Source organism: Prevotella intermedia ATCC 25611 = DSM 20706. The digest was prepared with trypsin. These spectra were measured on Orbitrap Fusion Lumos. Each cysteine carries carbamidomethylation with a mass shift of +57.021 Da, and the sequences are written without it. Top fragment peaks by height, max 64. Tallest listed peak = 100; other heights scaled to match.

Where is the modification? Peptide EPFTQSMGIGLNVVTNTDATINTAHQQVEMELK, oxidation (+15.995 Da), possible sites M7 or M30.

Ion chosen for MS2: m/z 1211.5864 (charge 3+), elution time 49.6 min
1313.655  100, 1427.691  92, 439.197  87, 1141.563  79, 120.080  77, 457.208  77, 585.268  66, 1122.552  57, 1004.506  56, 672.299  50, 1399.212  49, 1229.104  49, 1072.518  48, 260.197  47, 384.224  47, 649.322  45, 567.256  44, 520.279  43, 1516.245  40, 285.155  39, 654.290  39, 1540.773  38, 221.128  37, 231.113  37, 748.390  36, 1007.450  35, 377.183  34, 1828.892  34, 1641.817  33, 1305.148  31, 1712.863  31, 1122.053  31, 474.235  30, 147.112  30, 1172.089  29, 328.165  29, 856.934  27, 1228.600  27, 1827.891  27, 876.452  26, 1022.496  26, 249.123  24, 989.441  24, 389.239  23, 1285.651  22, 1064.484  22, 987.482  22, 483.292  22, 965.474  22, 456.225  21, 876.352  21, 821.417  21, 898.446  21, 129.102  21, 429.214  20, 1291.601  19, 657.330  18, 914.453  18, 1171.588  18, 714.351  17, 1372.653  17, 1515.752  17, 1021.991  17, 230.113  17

Localization to M7 is in line with y9 at 1141.563, y11 at 1313.655 and y12 at 1427.691; localization to M30 is not. The answer is M7, corresponding to EPFTQSM[+15.9949]GIGLNVVTNTDATINTAHQQVEMELK.

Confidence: 99%
Peak identities: 120.080 is F immonium, 129.102 is y1-H2O, 147.112 is y1, 221.128 is int FT-CO, 230.113 is int TQ, 231.113 is int FT-H2O, 249.123 is int FT, 260.197 is y2, 285.155 is int GLN, 377.183 is int FTQ, 384.224 is int GLNV, 389.239 is y3, 457.208 is b4-H2O, 474.235 is int PFTQ, 520.279 is y4, 585.268 is b5-H2O, 649.322 is y5, 657.330 is y11 2+, 672.299 is b6-H2O, 714.351 is y12 2+, 748.390 is y6, 821.417 is y14 2+, 856.934 is y15 2+, 876.352 is b8-H2O, 876.452 is y7, 914.453 is y16 2+, 987.482 is y8-NH3, 989.441 is b9-H2O, 1004.506 is y8, 1007.450 is b9, 1021.991 is y18 2+, 1022.496 is y18 2+ M+1, 1072.518 is y19 2+, 1122.053 is y20 2+, 1122.552 is y20 2+ M+1, 1141.563 is y9, 1171.588 is y21 2+, 1172.089 is y21 2+ M+1, 1228.600 is y22 2+, 1229.104 is y22 2+ M+1, 1291.601 is b12, 1305.148 is y24-NH3 2+, 1313.655 is y11, 1372.653 is b13-H2O, 1427.691 is y12, 1515.752 is y28 2+, 1516.245 is y28 2+ M+1, 1540.773 is y13, 1641.817 is y14, 1712.863 is y15, 1827.891 is y16, 1828.892 is y16 M+1